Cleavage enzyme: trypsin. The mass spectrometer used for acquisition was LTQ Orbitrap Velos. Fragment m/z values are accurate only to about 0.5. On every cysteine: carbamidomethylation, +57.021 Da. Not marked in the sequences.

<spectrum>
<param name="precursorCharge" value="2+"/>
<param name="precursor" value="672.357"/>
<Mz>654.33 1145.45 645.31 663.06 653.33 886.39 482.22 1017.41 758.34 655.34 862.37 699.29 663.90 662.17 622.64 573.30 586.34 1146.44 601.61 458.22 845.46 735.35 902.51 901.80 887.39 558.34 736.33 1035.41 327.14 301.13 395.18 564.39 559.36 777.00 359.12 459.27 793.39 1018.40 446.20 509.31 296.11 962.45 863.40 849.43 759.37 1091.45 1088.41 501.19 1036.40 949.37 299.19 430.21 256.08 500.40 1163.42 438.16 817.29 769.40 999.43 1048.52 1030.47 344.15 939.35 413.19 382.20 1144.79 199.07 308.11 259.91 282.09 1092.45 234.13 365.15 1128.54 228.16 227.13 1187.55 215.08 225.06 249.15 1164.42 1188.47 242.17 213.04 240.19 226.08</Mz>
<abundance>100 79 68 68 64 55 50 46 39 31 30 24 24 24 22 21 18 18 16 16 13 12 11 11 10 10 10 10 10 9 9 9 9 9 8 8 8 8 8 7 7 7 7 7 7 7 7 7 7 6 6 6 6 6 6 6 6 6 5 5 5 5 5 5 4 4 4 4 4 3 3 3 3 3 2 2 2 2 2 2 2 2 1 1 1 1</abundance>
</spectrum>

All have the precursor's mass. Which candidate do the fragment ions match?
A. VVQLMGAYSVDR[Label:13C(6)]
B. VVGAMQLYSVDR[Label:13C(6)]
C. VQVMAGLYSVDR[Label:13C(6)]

Choose B, VVGAMQLYSVDR[Label:13C(6)].

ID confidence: secure, 99%
Peaks accounted for: 199.07 b2, 228.16 a3, 256.08 b3, 296.11 y2, 299.19 a4, 327.14 b4, 395.18 y3, 430.21 a5, 458.22 b5, 482.22 y4, 509.31 y8++, 564.39 y10-H2O++, 573.30 y10++, 586.34 b6, 622.64 y11++, 645.31 y5, 663.06 p-H2O++, 699.29 b7, 758.34 y6, 759.37 y6 isotope, 862.37 b8, 863.40 b8 isotope, 886.39 y7, 887.39 y7 isotope, 949.37 b9, 999.43 y8-H2O, 1017.41 y8, 1018.40 y8 isotope, 1030.47 b10-H2O, 1048.52 b10, 1088.41 y9, 1128.54 y10-NH3, 1145.45 y10, 1163.42 b11, 1164.42 b11 isotope